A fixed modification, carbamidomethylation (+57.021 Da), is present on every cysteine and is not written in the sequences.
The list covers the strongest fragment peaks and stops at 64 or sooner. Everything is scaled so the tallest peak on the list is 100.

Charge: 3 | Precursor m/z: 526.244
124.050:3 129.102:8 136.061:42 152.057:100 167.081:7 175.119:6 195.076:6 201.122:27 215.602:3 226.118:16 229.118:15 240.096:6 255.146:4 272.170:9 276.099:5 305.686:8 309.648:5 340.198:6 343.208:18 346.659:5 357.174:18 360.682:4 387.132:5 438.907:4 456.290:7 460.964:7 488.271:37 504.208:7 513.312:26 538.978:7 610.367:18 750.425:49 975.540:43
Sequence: VEQM(ox)PQAS(ph)PGLAPR
Match confidence: firm, 99%
Chemical formula: C63H106N19O24PS
Matched intensity: 60%
Backbone bonds with an ion: 9 of 13
Source protein: MICAL-like protein 1 (MICALL1, Q8N3F8)
Residues: 571-584
Measured neutral mass: 1575.710 Da
Annotation: y1 = 175.12, a2 = 201.12, internal PQ = 226.12, b2 = 229.12, y2-NH3 = 255.15, y2 = 272.17, internal QM(ox) = 276.10, y6²⁺ = 305.69, y7-H3PO4²⁺ = 340.20, y3 = 343.21, b3 = 357.17, y4 = 456.29, y10-H3PO4²⁺ = 488.27, b4 = 504.21, y5 = 513.31, y6 = 610.37, y8-H3PO4 = 750.43, y10-H3PO4 = 975.54

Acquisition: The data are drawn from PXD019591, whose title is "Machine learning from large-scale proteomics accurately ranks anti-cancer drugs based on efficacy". This one is from Homo sapiens. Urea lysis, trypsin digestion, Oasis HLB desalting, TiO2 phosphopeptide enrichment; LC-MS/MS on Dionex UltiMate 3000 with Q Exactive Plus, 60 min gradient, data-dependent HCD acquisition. For digestion, trypsin was used. Spectra were acquired on Q Exactive Plus.